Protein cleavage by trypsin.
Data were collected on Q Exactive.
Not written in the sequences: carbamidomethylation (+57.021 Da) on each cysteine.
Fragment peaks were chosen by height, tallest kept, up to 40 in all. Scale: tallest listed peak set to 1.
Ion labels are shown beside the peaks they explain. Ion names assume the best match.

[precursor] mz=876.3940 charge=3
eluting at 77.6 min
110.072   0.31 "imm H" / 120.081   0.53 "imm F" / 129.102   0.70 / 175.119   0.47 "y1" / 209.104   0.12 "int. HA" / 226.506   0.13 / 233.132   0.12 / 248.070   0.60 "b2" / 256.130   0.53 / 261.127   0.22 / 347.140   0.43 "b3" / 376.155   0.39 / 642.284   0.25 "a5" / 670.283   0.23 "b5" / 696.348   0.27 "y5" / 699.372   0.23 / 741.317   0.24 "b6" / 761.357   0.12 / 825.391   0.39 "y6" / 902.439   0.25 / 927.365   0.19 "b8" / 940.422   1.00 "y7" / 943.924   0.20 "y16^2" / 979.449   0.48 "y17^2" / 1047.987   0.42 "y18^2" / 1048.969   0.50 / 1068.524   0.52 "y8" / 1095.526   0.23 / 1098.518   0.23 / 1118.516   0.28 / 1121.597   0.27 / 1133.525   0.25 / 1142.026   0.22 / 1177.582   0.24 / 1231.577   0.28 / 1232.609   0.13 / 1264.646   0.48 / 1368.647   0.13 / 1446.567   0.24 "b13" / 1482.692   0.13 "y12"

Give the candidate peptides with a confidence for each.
{"SCVWHAADFADGELKDETFCIR": "high"}

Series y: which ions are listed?
y1, y5, y6, y7, y8, y12, y16, y17 and y18.

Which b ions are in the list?
b2, b3, b5, b6, b8 and b13.

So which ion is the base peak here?
At m/z 940.422: y7, corresponding to the last 7 residues (DETFCIR), charge 1+.

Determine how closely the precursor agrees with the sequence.
That is an error of +0.8 ppm, since the calculated m/z is 876.3933.